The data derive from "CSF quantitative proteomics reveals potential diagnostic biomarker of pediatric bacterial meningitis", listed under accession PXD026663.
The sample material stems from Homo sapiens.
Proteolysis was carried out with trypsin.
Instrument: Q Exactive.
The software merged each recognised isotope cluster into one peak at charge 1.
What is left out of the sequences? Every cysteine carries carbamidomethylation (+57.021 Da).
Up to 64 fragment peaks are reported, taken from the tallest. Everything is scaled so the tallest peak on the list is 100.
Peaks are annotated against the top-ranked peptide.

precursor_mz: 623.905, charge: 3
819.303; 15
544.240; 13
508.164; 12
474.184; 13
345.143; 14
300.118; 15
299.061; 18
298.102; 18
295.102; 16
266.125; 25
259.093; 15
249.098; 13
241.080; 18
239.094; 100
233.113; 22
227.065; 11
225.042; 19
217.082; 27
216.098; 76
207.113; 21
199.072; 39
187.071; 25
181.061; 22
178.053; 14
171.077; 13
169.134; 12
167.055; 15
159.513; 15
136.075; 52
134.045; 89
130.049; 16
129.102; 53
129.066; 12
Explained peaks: {"134.045": "y1", "233.113": "y2", "216.098": "b2", "345.143": "b3", "474.184": "b4", "819.303": "b7", "199.072": "b2-NH3"}
Peptide matches: {"SQEESEEGEEDATSEVD": 0.90}
Mods: none; Chemical formula: C71H108N18O41; Theoretical neutral mass: 1868.6919 Da; Matched intensity: 31%; Backbone bonds with an ion: 6 of 16; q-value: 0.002; Protein match: Secretogranin-1 (CHGB, P05060); Protein positions: 259-275; Measured neutral mass: 1868.693 Da; Specificity: one end was not made by the enzyme